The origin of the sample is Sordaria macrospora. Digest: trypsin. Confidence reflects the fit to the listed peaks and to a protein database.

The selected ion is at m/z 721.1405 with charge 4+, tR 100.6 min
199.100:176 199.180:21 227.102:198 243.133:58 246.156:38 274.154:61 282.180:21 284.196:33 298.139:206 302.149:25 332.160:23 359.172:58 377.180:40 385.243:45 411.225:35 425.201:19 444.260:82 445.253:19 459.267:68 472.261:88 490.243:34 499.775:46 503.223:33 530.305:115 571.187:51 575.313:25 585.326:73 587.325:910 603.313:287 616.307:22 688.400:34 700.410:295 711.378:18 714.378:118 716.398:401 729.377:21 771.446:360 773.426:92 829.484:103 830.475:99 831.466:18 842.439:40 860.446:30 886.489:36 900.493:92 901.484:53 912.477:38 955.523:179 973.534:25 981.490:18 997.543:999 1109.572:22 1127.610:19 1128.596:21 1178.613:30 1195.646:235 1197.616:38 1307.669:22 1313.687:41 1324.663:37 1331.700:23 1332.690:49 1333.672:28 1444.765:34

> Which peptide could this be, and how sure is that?
IPAYSALIGSPGFGLIEPTPEAIGANVAR (0.99)

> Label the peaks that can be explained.
int EP = 227.102, int IE = 243.133, y(2) = 246.156, b(3) = 282.180, int LIG = 284.196, int PEA = 298.139, int PGF = 302.149, int PAY = 332.160, int PGFG = 359.172, int SALI = 385.243, int PEAI = 411.225, int EPTP = 425.201, y(4) = 459.267, y(5) = 530.305, y(6) = 587.325, b(6) = 603.313, a(7) = 688.400, y(7) = 700.410, b(7) = 716.398, y(8) = 771.446, b(8) = 829.484, y(9) = 900.493, b(10)-H2O = 955.523, b(10) = 973.534, y(10) = 997.543, b(12) = 1127.610, y(12)-NH3 = 1178.613, y(12) = 1195.646, y(13)-NH3 = 1307.669, b(14)-H2O = 1313.687, b(14) = 1331.700

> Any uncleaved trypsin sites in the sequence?
No missed sites.

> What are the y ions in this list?
y2, y4, y5, y6, y7, y8, y9, y10 and y12.

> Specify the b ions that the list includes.
b3, b6, b7, b8, b10, b12 and b14.